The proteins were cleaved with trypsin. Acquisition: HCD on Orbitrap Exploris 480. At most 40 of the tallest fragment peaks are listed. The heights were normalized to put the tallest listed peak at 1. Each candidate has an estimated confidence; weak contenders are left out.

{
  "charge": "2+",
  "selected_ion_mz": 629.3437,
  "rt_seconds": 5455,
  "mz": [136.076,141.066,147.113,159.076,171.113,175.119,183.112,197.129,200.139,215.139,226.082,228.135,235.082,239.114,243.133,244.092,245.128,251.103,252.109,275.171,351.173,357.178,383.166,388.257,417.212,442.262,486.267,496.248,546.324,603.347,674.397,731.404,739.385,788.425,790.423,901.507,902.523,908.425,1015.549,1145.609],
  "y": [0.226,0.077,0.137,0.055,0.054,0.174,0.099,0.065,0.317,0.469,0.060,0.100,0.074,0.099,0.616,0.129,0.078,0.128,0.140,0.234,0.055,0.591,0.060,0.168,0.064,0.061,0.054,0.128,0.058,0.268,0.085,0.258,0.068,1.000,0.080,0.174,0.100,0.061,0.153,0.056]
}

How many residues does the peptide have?
The peptide is 14 residues long.

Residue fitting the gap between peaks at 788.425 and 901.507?
Measured gap 113.082 versus residue mass 113.084: a match to leucine or isoleucine (L/I).

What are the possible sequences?
IENLGGAGGTIGAK
ID confidence: 0.99

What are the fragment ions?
{"y10": 788.425, "b2": 243.133, "b3": 357.178, "a2": 215.139, "y2-H2O": 200.139, "y7": 603.347, "y9": 731.404, "y3": 275.171, "y11": 901.507, "y4": 388.257, "y12": 1015.549, "y1": 147.113, "int EN": 244.092, "int NL": 228.135, "int GT-H2O": 141.066, "int EN-H2O": 226.082, "y6": 546.324, "int GT": 159.076, "int LG": 171.113}

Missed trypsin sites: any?
No, none.

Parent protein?
Extra-cytoplasmic Solute Receptor (bug, Q1LS60), residues 67 to 80.